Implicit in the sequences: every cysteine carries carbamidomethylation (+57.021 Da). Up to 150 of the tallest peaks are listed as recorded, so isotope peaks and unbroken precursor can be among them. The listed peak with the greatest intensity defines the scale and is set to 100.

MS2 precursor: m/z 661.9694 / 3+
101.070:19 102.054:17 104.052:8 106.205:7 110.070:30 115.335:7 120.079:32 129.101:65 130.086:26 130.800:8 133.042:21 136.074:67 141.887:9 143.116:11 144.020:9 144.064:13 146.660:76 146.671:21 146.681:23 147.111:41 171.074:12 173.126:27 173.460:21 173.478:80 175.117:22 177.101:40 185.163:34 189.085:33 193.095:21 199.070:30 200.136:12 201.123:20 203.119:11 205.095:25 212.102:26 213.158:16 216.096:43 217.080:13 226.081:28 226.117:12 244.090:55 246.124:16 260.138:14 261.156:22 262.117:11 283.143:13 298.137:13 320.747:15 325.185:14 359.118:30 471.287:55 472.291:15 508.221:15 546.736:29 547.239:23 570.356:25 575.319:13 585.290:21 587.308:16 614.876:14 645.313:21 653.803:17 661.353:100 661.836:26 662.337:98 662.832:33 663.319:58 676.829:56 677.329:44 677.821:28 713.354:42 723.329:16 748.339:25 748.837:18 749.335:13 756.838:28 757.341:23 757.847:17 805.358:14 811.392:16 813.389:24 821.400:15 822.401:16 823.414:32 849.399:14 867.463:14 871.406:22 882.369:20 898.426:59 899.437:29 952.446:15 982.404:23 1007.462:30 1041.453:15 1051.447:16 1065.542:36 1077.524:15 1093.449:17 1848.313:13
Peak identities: 102.054 (imm E), 104.052 (imm M), 110.070 (imm H), 129.101 (y1-H2O), 130.086 (y1-NH3), 133.042 (imm C(cam)), 147.111 (y1), 216.096 (a2), 226.081 (b2-H2O), 244.090 (b2), 325.185 (internal-PNI), 359.118 (b3), 471.287 (y4), 472.291 (y4 iso1), 570.356 (y5), 676.829 (y12++), 677.329 (y12++ iso1), 756.838 (y13++), 757.341 (y13++ iso1), 757.847 (y13++ iso2), 813.389 (y14++)
Best match: NEDICPSTHNMDVPNIK
Confidence: 90%
Modifications: only the fixed ones
Precursor mass error: +1.9 ppm
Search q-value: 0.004
Order not shown by the fragments: N1-E2, P6-D12, P14-I16

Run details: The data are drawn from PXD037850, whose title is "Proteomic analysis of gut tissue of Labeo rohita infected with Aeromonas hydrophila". Species: Labeo rohita. Sample conditions: material: intestine tissue; treatment: vehicle (PBS injection); time: 48 hours post infection. The digestion used trypsin. The instrument in this experiment was Orbitrap Fusion; ions were fragmented by HCD.